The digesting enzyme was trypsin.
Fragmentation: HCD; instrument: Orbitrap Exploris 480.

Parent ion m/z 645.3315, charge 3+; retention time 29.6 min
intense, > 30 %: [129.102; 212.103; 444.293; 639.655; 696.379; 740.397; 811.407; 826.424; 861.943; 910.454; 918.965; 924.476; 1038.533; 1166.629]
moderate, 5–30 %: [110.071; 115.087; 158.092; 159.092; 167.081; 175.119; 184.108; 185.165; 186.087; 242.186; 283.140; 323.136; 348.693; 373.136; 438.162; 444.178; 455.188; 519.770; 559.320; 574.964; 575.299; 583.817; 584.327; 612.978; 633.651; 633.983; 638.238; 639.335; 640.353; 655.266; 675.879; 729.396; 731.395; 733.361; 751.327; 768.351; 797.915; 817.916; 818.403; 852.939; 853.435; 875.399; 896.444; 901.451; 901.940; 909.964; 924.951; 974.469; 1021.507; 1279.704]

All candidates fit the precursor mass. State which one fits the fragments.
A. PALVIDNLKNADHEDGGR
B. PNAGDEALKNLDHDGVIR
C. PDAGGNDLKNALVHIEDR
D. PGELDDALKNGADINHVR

B, sequence PNAGDEALKNLDHDGVIR. b and y ions with a match: 2 for A, 23 for B, 2 for C and 2 for D.

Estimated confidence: very high
Peak annotations: 175.119 -> y1 | 444.293 -> y4 | 559.320 -> y5 | 696.379 -> y6 | 348.693 -> y6++ | 811.407 -> y7 | 1038.533 -> y9 | 519.770 -> y9++ | 1166.629 -> y10 | 583.817 -> y10++ | 1279.704 -> y11 | 675.879 -> y12++ | 740.397 -> y13++ | 797.915 -> y14++ | 826.424 -> y15++ | 861.943 -> y16++ | 574.964 -> y16+++ | 918.965 -> y17++ | 612.978 -> y17+++ | 212.103 -> b2 | 283.140 -> b3 | 455.188 -> b5 | 655.266 -> b7 | 768.351 -> b8 | 896.444 -> b9 | 158.092 -> y1-NH3 | 1021.507 -> y9-NH3 | 575.299 -> y10-NH3++ | 731.395 -> y13-H2O++ | 817.916 -> y15-NH3++ | 852.939 -> y16-H2O++ | 853.435 -> y16-NH3++ | 909.964 -> y17-H2O++ | 910.454 -> y17-NH3++ | 323.136 -> b4-NH3 | 438.162 -> b5-NH3 | 638.238 -> b7-NH3 | 751.327 -> b8-NH3 | 184.108 -> a2 | 639.655 -> precursor-NH3+++ | 186.087 -> internal NA | 242.186 -> internal LK | 373.136 -> internal AGDE | 110.071 -> imm. H